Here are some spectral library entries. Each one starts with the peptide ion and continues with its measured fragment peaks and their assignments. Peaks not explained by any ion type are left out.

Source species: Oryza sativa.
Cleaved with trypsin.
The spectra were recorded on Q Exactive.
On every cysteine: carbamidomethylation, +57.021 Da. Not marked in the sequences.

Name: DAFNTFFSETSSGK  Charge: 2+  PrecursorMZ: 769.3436
102.0554/2 "immonium E"
120.0809/91 "immonium F"
129.1024/100 "y1-H2O"
130.0866/3 "y1-NH3"
147.1130/14 "y1"
159.0766/10 "a2"
187.0712/12 "b2"
187.1088/2 "y2-NH3"
216.0975/4 "NT internal"
262.1178/7 "FN internal"
291.1659/8 "y3"
334.1406/3 "b3"
363.1641/3 "FNT internal"
378.1950/10 "y4"
479.2448/7 "y5"
549.2283/3 "b5"
695.3211/15 "y7"
842.3911/22 "y8"
989.4520/15 "y9"
1090.4987/9 "y10"
1186.5234/3 "y11-H2O"
1204.5381/3 "y11"
Probability: 99%

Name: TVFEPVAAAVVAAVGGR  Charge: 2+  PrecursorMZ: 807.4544
120.0810/33 "immonium F"
169.1333/18 "PV-CO internal"
173.1283/57 "a2"
175.1179/4 "y1"
197.1280/8 "PV internal"
201.1233/61 "b2"
249.1224/5 "FE-CO internal"
268.1650/15 "PVA internal"
277.1167/31 "FE internal"
289.1610/4 "y3"
339.1996/5 "PVAA internal"
348.1905/16 "b3"
410.2413/5 "PVAAA internal"
530.3035/6 "y6"
569.3378/6 "y13²⁺"
629.3744/9 "y7"
728.4360/17 "y8"
799.4764/25 "y9"
870.5221/27 "y10"
941.5452/35 "y11"
1137.6743/100 "y13"
1266.7015/6 "y14"
1413.7705/6 "y15"
Probability: 99%